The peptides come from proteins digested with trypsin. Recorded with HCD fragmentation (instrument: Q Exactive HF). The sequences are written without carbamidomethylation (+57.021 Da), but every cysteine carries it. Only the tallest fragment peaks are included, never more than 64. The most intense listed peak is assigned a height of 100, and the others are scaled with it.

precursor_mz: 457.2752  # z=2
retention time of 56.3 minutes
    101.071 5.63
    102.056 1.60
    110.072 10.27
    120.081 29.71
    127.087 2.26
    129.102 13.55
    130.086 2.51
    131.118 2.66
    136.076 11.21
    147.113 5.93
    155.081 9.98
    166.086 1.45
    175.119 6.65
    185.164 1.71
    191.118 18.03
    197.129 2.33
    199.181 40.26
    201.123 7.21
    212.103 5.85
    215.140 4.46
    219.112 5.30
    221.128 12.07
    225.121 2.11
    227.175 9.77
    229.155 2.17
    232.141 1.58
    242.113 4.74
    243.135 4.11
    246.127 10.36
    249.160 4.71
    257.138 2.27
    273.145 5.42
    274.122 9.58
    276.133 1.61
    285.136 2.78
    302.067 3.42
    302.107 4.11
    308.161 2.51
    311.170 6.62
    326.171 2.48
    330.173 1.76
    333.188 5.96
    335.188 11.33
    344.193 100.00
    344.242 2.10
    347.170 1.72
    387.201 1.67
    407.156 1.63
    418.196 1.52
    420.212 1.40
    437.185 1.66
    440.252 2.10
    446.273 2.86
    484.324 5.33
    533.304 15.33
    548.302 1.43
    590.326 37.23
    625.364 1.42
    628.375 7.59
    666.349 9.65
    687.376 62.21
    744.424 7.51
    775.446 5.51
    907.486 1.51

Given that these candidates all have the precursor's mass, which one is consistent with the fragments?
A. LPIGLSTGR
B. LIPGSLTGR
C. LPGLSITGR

The peptide is LIPGSLTGR (B).

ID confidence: confident
Fragment matches:
175.119	y1+
232.141	y2+
333.188	y3+
446.273	y4+
533.304	y5+
590.326	y6+
687.376	y7+
344.193	y7++
227.175	b2+
335.188	y7-H2O++
199.181	a2+
127.087	PG-CO internal
155.081	PG internal
197.129	LT-H2O internal
201.123	SL internal
215.140	LT internal
242.113	PGS internal